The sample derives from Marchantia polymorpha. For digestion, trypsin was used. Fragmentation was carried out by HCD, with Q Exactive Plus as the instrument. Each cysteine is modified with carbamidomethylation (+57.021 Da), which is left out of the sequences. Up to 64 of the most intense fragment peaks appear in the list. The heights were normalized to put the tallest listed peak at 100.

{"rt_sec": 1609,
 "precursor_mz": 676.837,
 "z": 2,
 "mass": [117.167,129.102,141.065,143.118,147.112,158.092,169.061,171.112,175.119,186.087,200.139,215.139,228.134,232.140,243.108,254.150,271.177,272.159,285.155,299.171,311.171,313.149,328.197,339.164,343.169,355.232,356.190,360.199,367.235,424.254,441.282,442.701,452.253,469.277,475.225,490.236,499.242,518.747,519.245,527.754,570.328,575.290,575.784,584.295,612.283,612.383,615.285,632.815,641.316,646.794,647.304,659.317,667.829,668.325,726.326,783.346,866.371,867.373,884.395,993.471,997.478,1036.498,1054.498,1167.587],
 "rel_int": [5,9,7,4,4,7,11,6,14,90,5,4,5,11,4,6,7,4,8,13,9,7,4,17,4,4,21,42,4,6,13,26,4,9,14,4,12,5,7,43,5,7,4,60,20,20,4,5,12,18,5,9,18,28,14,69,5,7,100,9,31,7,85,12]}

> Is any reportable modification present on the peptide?
None.

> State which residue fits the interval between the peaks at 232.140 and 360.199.
The spacing of 128.059 matches glutamine (Q), whose residue mass is 128.059.

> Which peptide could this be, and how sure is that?
ANLGLTGNHDQGR (secure)

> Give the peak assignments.
143.12 internal-LG-CO, 158.09 a2, 169.06 b2-NH3, 171.11 internal-LG, 175.12 y1, 186.09 b2, 200.14 internal-NL-CO, 215.14 internal-LT, 228.13 internal-NL, 232.14 y2, 254.15 internal-GLT-H2O, 271.18 a3, 272.16 internal-GLT, 285.16 internal-NLG, 299.17 b3, 328.20 a4, 339.16 b4-NH3, 343.17 y3-NH3, 356.19 b4, 360.20 y3, 441.28 a5, 442.70 y8^2+, 452.25 b5-NH3, 469.28 b5, 475.23 y4, 490.24 y9-H2O^2+, 499.24 y9^2+, 518.75 y10-H2O^2+, 519.25 y10-NH3^2+, 527.75 y10^2+, 570.33 b6, 575.29 y11-H2O^2+, 575.78 y11-NH3^2+, 584.30 y11^2+, 612.28 y5, 641.32 y12^2+, 667.83 prec-H2O^2+, 668.33 prec-NH3^2+, 726.33 y6, 783.35 y7, 867.37 y8-NH3, 884.40 y8, 993.47 b10, 997.48 y9, 1036.50 y10-H2O, 1054.50 y10, 1167.59 y11

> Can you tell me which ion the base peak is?
m/z 884.395 is labelled y8, which refers to the last 8 residues (TGNHDQGR), charge 1+.

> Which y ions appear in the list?
y1, y2, y3, y4, y5, y6, y7, y8, y9, y10, y11 and y12.

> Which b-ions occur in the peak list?
b2, b3, b4, b5, b6 and b10.